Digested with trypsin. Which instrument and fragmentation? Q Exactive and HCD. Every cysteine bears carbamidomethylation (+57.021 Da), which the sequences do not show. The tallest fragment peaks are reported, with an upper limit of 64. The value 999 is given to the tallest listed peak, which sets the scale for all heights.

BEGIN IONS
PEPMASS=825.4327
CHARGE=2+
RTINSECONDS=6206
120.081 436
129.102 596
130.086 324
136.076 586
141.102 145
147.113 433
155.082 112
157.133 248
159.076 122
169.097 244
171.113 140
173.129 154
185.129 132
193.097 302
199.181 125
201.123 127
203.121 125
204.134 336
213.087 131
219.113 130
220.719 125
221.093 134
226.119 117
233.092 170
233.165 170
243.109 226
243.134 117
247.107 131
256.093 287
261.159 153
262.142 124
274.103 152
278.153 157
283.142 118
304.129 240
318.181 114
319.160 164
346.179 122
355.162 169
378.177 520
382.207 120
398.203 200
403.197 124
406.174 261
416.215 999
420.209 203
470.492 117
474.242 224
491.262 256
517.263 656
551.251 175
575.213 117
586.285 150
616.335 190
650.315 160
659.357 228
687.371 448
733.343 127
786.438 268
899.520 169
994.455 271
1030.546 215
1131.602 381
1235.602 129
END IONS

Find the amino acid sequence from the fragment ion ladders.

In neutral form, the 2+ precursor at m/z 825.4327 has a mass of 1648.851 Da.

Reading the y ions from the C-terminus, with water plus a proton (19.018) as the start:
y1 147.113: +128.095 = K
y2 204.134: +57.021 = G
y3 319.160: +115.026 = D
y4 416.215: +97.055 = P
y5 517.263: +101.048 = T
y6 616.335: +99.072 = V
y7 687.371: +71.036 = A
y8 786.438: +99.067 = V
y9 899.520: +113.082 = L/I
y10 1030.546: +131.026 = M
y11 1131.602: +101.056 = T
Taking the last y ion from MH+ leaves 518.26 = an unresolved gap

b ladder from the N-terminus, baseline proton = 1.007:
b2 221.093: +220.086 = tentatively G + Y, order unknown
b(n) 406.174: +185.081 = tentatively A + N, or G + Q, order unknown

Between the cleavages of b 406.174 and y 1131.602, by the precursor mass: 113.09 = L/I

These singly charged ions give only part of the sequence: {220.086}{185.081}LTMLVAVTPDGK. L stands for leucine or isoleucine, which have the same mass.

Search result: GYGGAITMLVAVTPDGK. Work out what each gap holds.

Gap 220.086 -> GY (220.085)
Gap 185.081 -> GGA (185.080)
Its calculated mass is 1648.849 Da, and the precursor gives 1648.851.

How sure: confident
Interpreted peaks: y4+ 416.215, y5+ 517.263, y1-H2O+ 129.102, Y immonium 136.076, a5+ 378.177, y7+ 687.371, y1+ 147.113, y11+ 1131.602, y2+ 204.134, y1-NH3+ 130.086, a2+ 193.097, y8+ 786.438, b5+ 406.174, internal AI-CO 157.133, y10+ 1030.546, y4-H2O+ 398.203, y6+ 616.335, y9+ 899.520, y3+ 319.160, internal VT-CO 173.129, internal VA 171.113, b2+ 221.093, internal AI 185.129, internal PD 213.087, b8-H2O+ 733.343, internal VT 201.123, internal ITM 346.179